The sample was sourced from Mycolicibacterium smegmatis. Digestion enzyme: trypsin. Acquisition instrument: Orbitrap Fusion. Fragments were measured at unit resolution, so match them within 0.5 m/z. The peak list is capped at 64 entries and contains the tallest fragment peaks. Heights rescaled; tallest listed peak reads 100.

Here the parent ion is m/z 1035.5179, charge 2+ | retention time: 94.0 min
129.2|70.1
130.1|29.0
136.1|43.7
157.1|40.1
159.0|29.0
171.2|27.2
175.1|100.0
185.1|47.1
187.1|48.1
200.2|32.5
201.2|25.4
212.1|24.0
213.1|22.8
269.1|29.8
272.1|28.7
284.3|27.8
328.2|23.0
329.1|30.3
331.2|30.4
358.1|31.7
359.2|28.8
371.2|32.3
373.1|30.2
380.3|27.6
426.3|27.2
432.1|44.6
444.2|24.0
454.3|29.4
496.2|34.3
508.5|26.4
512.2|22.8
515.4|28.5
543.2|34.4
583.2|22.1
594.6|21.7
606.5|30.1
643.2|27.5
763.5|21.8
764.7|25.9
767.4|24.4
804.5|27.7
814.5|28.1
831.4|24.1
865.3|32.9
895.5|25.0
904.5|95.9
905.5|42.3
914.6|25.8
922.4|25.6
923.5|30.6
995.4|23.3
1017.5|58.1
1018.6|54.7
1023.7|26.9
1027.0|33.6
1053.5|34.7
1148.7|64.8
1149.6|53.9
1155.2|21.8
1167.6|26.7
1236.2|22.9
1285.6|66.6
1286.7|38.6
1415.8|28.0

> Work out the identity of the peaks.
- 175.1: y1
- 331.2: y3
- 432.1: y4
- 904.5: y9
- 1017.5: y10
- 1148.7: y11
- 1285.6: y12
- 764.7: y14++
- 329.1: b4
- 444.2: b5
- 543.2: b6
- 922.4: b9
- 1053.5: b10
- 763.5: b15++
- 157.1: y1-H2O
- 212.1: b3-H2O
- 426.3: b5-H2O
- 767.4: b8-H2O
- 905.5: y9 M+1
- 1149.6: y11 M+1
- 1286.7: y12 M+1

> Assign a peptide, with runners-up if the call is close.
GDGVDVLEHMIGSNTLTGVR
Chance of being right: 99%
Lower-ranked matches: none close

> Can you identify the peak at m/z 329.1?
That peak, m/z 329.1, is b4: the first 4 residues (GDGV), charge 1+.